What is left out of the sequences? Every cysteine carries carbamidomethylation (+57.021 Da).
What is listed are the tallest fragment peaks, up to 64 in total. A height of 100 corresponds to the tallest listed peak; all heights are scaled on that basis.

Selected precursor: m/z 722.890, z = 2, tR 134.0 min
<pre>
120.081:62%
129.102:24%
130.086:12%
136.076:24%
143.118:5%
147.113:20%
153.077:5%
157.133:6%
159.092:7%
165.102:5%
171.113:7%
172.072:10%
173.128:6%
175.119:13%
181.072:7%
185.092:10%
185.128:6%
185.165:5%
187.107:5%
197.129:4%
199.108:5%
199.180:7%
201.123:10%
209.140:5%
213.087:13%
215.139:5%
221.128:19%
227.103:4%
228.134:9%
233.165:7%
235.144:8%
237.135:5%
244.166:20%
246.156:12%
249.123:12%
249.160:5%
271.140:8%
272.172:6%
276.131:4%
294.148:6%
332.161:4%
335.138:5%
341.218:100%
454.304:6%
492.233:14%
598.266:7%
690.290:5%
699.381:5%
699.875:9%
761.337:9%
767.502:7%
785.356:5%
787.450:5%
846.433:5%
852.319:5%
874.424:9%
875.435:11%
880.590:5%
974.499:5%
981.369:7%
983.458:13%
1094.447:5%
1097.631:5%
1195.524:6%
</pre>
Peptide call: GN(+0.98)GTSM(+15.99)ISLIIPPK
Confidence: likely
Alternatives: none close
Precursor neutral mass: 1443.765 Da
Peak identities:
  341.218 y3
  129.102 y1-18
  147.113 y1
  244.166 y2
  130.086 y1-17
  767.502 y7
  454.304 y4
  1097.631 y10-17
  880.590 y8

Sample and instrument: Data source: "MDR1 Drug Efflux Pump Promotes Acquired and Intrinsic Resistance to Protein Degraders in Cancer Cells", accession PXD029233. This sample is of Homo sapiens origin. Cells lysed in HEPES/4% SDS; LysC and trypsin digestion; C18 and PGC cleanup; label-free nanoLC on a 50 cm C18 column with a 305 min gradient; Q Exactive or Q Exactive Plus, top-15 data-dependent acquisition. Recorded for this sample: strain: SUM159; material: cancer cells; resistance: MZ1-resistant; extract: total proteome. The digesting enzyme was trypsin. Fragmentation: HCD.